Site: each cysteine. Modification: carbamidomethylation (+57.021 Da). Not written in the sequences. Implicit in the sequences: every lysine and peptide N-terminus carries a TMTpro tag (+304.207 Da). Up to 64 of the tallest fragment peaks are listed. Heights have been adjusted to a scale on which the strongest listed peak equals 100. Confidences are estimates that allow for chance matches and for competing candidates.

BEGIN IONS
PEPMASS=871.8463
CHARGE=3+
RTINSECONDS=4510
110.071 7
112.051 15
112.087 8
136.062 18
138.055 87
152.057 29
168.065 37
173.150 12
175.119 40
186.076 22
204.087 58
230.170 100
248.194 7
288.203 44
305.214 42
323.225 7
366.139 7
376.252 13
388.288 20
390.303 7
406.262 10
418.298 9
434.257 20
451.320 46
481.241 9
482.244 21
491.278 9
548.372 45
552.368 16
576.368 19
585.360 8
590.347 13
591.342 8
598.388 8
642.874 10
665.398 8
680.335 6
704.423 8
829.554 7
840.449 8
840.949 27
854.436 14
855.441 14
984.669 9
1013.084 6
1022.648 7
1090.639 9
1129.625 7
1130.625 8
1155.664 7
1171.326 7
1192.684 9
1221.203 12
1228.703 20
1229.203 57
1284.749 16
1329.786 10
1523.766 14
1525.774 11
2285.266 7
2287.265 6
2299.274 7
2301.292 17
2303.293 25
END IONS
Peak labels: y1 +K 451.320, y2 +T 552.368, y3 +K 984.669, y6 +ESE 1329.786, y6(2+) 665.398, y11(2+) 1090.639, b1 +E 434.257, b2 +G 491.278, b3 +V 590.347, b4 +K 1022.648, b5(2+) +F 585.360, b6 +D 1284.749, b6(2+) 642.874, a1 406.262, intact tag 305.214
Sequence: EGVKFDESEKTK (99%)
Modifications: only the fixed ones
Backbone bonds with an ion: 9 of 11
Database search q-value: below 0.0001
Observed mass: 2612.517 Da
Stretches of unproven order: E7-E9

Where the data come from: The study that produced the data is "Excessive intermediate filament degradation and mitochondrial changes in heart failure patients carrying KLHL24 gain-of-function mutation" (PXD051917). The sample material stems from Homo sapiens. The proteins were cleaved with trypsin. Peptides were fragmented with HCD and the spectra were recorded on Orbitrap Exploris 480.